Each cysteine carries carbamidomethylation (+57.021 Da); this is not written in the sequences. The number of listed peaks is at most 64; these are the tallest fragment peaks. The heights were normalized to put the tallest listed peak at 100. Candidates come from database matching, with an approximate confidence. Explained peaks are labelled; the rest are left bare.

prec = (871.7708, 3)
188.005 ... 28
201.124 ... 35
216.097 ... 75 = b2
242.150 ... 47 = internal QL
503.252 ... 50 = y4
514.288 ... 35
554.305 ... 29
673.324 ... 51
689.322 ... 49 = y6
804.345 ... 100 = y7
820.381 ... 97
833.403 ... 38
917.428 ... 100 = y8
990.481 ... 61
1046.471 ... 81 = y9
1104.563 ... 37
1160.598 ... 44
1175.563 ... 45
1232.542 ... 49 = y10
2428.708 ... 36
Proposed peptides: {"SQLATQLPTWLAAWELDADEAQR": "highly likely"}
Chemical formula: C116H177N31O38; Calculated mass: 2612.2871 Da; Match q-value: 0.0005; Source protein: Eukaryotic translation initiation factor 3 subunit M (ASPBRDRAFT_48622, A0A1L9U4R6); Precursor neutral mass: 2612.291 Da; Residues whose order the peaks leave open: S1-Q2, L3-A13, A18-D19, E20-R23

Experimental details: The sample material stems from Aspergillus brasiliensis CBS 101740. Sample details: strain: CBS 101740; material: conidia; treatment: pulsed light; dose: 1.24 J/cm2. Peptides were produced with trypsin as the protease. MS used: Q Exactive HF.